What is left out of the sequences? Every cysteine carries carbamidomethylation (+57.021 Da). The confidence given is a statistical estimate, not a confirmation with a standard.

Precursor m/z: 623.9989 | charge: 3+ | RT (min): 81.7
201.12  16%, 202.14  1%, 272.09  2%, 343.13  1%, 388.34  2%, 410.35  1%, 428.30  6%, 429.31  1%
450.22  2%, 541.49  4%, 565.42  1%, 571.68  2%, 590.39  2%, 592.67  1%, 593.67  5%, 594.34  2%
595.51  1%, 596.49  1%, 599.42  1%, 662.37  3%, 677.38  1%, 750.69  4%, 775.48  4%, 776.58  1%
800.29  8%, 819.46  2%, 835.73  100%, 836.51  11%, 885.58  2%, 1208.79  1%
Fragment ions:
388.34  y3
750.69  y12++
800.29  y13++
835.73  y14++
590.39  y15+++
201.12  b2
272.09  b3
593.67  b11-H2O++
Assignment: TVAVDFTLEDIYDKIK, 90%
Modified residues: none | Elemental formula: C86H136N18O28 | Matched intensity: 73% | Bonds covered: 5 of 15 | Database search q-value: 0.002 | Protein match: Hydroxysteroid 17-beta dehydrogenase 12 (HSD17B12, A0AC11DS76) | Position in protein: 104-119 | Organism: Ovis aries | Precursor neutral mass: 1868.975 Da | Residues the ladder does not order: D5-D13, K14-K16

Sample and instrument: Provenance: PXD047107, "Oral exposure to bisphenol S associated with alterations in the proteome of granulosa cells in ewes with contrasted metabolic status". Organism: Ovis aries. Experimental condition: strain: Ile-de-France; material: granulosa cells from preovulatory follicles; fraction: gel band 3. Proteolysis: trypsin. Measured on LTQ Orbitrap Velos. Low-resolution MS/MS; allow 0.5 m/z on fragment masses.